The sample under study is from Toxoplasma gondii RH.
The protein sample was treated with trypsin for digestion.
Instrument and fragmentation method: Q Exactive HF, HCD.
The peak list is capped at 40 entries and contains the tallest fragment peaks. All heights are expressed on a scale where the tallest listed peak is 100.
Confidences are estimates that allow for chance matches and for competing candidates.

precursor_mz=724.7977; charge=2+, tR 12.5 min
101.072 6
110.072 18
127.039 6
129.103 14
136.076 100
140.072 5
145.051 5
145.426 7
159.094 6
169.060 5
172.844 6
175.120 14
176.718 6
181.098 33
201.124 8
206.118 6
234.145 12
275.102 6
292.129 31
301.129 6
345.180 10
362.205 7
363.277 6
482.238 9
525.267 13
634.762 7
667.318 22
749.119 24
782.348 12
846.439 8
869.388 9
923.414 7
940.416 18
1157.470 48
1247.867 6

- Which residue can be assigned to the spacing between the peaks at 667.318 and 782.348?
  The spacing comes out at 115.030. That corresponds to aspartate (D), residue mass 115.027.

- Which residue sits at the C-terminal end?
  R (arginine).

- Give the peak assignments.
  y1 = 175.120, y4 = 482.238, y6 = 667.318, y7 = 782.348, y9 = 940.416, y11 = 1157.470, b2 = 292.129, b2-NH3 = 275.102, immonium Q = 101.072, immonium Y = 136.076

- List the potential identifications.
  YQGC(+57.02)ASDNAGSYR
Reliability: very strong